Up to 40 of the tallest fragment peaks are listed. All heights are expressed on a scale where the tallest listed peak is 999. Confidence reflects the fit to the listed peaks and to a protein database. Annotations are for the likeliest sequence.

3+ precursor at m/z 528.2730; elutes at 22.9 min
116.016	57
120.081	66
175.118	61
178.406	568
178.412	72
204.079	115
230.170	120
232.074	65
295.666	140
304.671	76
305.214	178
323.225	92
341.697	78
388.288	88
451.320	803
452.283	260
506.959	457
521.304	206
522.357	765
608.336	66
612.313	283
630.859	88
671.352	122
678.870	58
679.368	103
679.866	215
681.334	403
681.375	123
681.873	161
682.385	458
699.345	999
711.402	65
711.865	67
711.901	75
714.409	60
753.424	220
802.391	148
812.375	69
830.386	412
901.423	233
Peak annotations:
b3: 699.35
y1: 451.32
y2: 522.36
y3: 682.39
b4: 830.39
b3-H2O: 681.33
b2: 612.31
b1: 452.28
b5: 901.42
y4: 753.42
whole tag: 305.21
a4: 802.39
a3: 671.35
internal-AC(cam)-CO: 204.08
y3++: 341.70
b4-H2O: 812.38
imm(F): 120.08
internal-AC(cam): 232.07
Assignment: (tmtpro)-FC(cam)SMAC(cam)AK(tmtpro) (very strong)
Modified residues: a TMTpro tag on the N-terminus, carbamidomethylation on C2, carbamidomethylation on C6 and a TMTpro tag on K8; Formula: C55[13C]14H113N13[15N]4O18S3; Calculated mass: 1581.7963 Da; Error: +0.6 ppm; Taxon: Homo sapiens; Residues whose order the peaks leave open: none

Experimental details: In terms of species, the sample is from Homo sapiens. Digested with trypsin. Instrument and fragmentation method: Orbitrap Fusion Lumos, HCD.